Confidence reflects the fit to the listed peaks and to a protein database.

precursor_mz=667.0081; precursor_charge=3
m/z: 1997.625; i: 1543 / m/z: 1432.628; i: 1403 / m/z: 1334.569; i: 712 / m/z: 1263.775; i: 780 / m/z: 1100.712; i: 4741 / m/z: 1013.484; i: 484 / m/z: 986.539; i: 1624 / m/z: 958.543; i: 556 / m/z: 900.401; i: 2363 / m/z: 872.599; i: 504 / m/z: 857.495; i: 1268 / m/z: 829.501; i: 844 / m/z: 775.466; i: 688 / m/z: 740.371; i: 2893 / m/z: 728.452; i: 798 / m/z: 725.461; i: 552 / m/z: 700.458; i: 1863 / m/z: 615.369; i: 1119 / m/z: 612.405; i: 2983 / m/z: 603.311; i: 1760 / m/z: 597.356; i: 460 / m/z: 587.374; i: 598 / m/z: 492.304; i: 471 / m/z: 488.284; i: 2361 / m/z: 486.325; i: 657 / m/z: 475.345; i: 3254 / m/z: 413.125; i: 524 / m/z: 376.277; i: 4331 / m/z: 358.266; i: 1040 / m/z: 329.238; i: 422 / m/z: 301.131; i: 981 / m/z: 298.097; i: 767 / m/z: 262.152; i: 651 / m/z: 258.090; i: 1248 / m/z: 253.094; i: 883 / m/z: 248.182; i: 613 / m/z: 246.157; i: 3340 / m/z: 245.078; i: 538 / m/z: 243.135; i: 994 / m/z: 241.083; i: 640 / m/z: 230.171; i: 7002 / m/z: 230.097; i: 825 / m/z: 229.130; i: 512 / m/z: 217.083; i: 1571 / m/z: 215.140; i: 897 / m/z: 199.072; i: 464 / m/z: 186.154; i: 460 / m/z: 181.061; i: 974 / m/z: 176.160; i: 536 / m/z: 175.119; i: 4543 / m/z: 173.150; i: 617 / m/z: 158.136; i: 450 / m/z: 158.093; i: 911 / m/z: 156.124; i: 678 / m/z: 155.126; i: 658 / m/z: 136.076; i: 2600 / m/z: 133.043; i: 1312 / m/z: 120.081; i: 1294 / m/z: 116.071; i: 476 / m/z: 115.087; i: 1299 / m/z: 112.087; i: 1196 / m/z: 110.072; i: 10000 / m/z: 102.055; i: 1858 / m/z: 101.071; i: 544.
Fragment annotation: imm(Q) at 101.071 | imm(E) at 102.055 | imm(H) at 110.072 | imm(R-NH3) at 112.087 | imm(C(cam)) at 133.043 | y1-NH3 at 158.093 | y1 at 175.119 | y2-NH3 at 229.130 | intact tag at 230.171 | y2 at 246.157 | internal C[Carbamidomethyl]HD at 413.125 | b2 at 486.325 | y4 at 488.284 | a3 at 587.374 | b3-H2O at 597.356 | y5 at 603.311 | b3 at 615.369 | a4 at 700.458 | b4 at 728.452 | y6 at 740.371 | a5 at 829.501 | b5 at 857.495 | y7 at 900.401 | a6 at 958.543 | b6 at 986.539 | y8 at 1013.484
Proposed sequence: K[TMT6plex]QELEEIC[Carbamidomethyl]HDLEAR
Confidence in the match: moderate
Close rivals: [TMT6plex]-KQELEEIC[Carbamidomethyl]HDLEAR [very low]
Protein's organism: Homo sapiens

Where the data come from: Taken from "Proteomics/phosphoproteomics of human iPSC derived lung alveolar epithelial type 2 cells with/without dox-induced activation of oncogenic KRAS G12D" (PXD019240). Sample species: Homo sapiens. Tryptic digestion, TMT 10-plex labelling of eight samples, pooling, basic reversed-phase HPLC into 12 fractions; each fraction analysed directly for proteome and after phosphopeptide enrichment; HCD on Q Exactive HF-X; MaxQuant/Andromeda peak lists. The peptides come from proteins digested with trypsin. The mass spectrometer used for acquisition was Q Exactive HF-X. Note that fragments of known charge are reported as if singly charged.